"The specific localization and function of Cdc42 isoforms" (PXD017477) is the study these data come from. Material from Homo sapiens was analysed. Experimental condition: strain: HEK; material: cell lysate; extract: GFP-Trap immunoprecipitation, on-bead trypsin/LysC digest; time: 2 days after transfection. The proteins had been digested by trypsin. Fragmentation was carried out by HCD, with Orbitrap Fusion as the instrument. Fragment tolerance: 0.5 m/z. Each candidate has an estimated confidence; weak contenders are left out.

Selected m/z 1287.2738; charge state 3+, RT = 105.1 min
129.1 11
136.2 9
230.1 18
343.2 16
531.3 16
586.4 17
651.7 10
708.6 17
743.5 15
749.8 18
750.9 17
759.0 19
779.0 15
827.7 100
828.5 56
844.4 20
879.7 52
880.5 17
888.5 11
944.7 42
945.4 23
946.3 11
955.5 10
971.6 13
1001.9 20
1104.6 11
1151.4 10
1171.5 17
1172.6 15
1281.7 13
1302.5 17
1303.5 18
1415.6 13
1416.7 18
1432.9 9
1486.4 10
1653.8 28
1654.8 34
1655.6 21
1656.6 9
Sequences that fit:
1) HGIGLSTSSDSEMITQLLAYTPPQEQDDTPDWVAR selected as M+1 [50%]
2) HGIGLSTSSDSEMITQLLAYTPPQ(+0.98)EQDDTPDWVAR [15%]
3) HGIGLSTSSDSEMITQLLAYTPPQEQ(+0.98)DDTPDWVAR [15%]
4) HGIGLSTSSDSEMITQ(+0.98)LLAYTPPQEQDDTPDWVAR [5%]
5) another sequence or form [15%]
From protein: Amidophosphoribosyltransferase (PPAT, Q06203)
Position in protein: 138-172
Observed mass: 3858.800 Da (M+1 peak)
Identified fragments for the leading candidate: [(136.2, "immonium Y"), (531.3, "y4"), (586.4, "b12^2+"), (651.7, "b13^2+"), (708.6, "b14^2+"), (743.5, "y6"), (759.0, "b15^2+"), (779.0, "y13^2+"), (827.7, "y14^2+"), (844.4, "y7"), (879.7, "b17^2+"), (955.5, "b10"), (971.6, "b19^2+"), (1171.5, "b12"), (1172.6, "b12 iso1"), (1302.5, "b13"), (1415.6, "b14"), (1653.8, "y14"), (1654.8, "y14 iso1")]